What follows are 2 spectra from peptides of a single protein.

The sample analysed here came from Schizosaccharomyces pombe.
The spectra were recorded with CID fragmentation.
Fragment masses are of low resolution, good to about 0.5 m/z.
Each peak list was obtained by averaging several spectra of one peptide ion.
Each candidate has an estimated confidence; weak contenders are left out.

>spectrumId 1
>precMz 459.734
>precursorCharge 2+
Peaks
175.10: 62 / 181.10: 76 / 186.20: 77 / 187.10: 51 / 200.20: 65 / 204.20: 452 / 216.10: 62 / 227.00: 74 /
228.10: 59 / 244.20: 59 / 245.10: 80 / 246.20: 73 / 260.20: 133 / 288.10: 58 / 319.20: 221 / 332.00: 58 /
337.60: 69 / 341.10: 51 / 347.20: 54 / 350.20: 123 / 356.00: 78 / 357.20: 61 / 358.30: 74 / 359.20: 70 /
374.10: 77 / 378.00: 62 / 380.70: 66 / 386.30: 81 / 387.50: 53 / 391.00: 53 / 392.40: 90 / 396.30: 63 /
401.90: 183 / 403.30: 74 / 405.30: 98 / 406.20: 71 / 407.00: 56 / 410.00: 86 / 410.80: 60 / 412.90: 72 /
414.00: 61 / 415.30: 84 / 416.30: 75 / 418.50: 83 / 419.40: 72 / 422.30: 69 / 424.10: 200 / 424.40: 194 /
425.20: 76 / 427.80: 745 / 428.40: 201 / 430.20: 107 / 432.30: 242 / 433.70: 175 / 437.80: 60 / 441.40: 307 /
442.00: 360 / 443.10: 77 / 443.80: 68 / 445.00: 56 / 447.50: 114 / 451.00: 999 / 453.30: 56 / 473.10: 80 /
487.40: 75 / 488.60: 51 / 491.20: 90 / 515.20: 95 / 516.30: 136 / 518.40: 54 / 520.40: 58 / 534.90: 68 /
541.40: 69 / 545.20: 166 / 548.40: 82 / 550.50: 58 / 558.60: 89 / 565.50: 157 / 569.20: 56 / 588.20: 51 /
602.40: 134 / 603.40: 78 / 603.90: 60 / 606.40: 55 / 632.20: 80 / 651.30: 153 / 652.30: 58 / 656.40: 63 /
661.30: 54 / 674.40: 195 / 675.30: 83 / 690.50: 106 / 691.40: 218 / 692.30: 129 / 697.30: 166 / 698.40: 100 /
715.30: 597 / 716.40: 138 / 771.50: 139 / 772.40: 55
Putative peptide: M(ox)PELLDGK, probability 0.99
Fragment ions:
y2	204.20
y3	319.20
y4	432.30
y6	674.40
y7	771.50
y7^2	386.30
b2	245.10
b3	374.10
b6	715.30
y2-H2O	186.20
y4-NH3	415.30
y6-H2O	656.40
b6-H2O	697.30
precursor-H2O^2	451.00
y6 iso1	675.30
b6 iso1	716.40

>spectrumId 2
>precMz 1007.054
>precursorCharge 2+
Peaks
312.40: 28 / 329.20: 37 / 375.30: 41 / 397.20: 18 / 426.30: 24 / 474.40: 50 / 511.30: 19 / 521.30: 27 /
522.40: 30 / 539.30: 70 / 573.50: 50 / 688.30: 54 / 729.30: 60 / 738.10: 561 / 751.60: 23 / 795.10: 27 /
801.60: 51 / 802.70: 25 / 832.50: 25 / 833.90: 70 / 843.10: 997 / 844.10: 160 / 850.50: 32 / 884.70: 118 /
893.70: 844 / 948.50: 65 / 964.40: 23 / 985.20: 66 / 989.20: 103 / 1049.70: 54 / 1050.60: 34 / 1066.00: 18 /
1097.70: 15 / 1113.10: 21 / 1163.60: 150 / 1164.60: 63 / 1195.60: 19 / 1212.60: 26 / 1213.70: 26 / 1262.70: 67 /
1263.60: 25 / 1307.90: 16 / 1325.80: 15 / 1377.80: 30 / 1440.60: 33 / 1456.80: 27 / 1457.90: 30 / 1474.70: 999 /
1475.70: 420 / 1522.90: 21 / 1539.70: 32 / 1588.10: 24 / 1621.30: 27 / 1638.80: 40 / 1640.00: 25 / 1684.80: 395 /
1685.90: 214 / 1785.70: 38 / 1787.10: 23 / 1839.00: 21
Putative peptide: NITPIPDVNTFLDVVLSR, probability 0.99
Fragment ions:
y3	375.30
y4	474.40
y5	573.50
y6	688.30
y7	801.60
y8	948.50
y9	1049.70
y10	1163.60
y11	1262.70
y12	1377.80
y13	1474.70
y13^2	738.10
y15	1684.80
y15^2	843.10
y16^2	893.70
b3	329.20
b4	426.30
b5	539.30
b7	751.60
b8	850.50
b9	964.40
b11	1212.60
b12	1325.80
b13	1440.60
b14	1539.70
b15	1638.80
b17	1839.00
y13-H2O	1456.80
y16-H2O^2	884.70
b5-H2O	521.30
b5-NH3	522.40
b8-H2O	832.50
b11-NH3	1195.60
b14-NH3	1522.90
a5	511.30
y7 iso1	802.70
y9 iso1	1050.60
y10 iso1	1164.60
y11 iso1	1263.60
y13 iso1	1475.70
b15 iso1	1640.00
y15 iso1	1685.90

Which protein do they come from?
Probable nucleolar GTP-binding protein 1 (nog1, O94659).

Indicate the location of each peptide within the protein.
NITPIPDVNTFLDVVLSR (8-25), MPELLDGK (432-439).

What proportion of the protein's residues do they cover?
The coverage comes to 26 of 642 residues, or 4%.